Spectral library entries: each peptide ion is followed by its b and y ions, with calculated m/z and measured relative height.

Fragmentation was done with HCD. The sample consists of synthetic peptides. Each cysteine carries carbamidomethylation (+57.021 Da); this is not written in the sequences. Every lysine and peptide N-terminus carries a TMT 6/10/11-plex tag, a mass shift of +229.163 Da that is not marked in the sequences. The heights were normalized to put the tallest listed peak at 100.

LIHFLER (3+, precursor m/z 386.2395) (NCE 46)
(175.119, 39) "y1"; (304.162, 8) "y2"; (343.254, 100) "b1"; (417.246, 11) "y3"; (456.338, 23) "b2"; (564.314, 10) "y4";
(593.397, 1) "b3"; (701.373, 1) "y5"

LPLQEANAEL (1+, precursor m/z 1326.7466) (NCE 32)
(343.254, 100) "b1"; (440.307, 14) "b2"; (553.391, 30) "b3"; (681.450, 38) "b4"; (774.363, 2) "y7"; (810.492, 52) "b5";
(881.529, 28) "b6"; (984.500, 20) "y9"; (995.572, 34) "b7"; (1066.609, 22) "b8"; (1195.652, 23) "b9"

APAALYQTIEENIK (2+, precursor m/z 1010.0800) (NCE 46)
(301.207, 100) "b1"; (376.276, 53) "y1"; (398.260, 16) "b2"; (469.297, 48) "b3"; (489.360, 17) "y2"; (540.334, 66) "b4";
(603.403, 14) "y3"; (653.418, 35) "b5"; (732.445, 8) "y4"; (816.482, 13) "b6"; (861.488, 6) "y5"; (944.540, 6) "b7";
(974.572, 4) "y6"; (1045.588, 3) "b8"; (1075.620, 3) "y7"

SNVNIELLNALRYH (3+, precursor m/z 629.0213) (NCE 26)
(156.077, 33) "y1"; (319.140, 13) "y2"; (330.185, 3) "y5²⁺"; (387.206, 11) "y6²⁺"; (431.245, 6) "b2"; (443.748, 77) "y7²⁺";
(475.241, 15) "y3"; (530.314, 13) "b3"; (564.812, 7) "y9²⁺"; (588.325, 28) "y4"; (621.354, 5) "y10²⁺"; (644.357, 52) "b4";
(659.362, 23) "y5"; (757.441, 18) "b5"; (773.405, 70) "y6"; (783.962, 23) "b12²⁺"; (865.494, 49) "b13²⁺"; (886.489, 100) "y7";
(999.573, 46) "y8"; (1112.651, 4) "b8"; (1128.616, 11) "y9"

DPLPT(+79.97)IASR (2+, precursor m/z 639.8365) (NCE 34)
(175.119, 17) "y1"; (262.151, 5) "y2"; (333.188, 8) "y3"; (345.197, 100) "b1"; (442.250, 4) "b2"; (446.272, 16) "y4";
(555.334, 32) "b3"; (934.476, 4) "y8"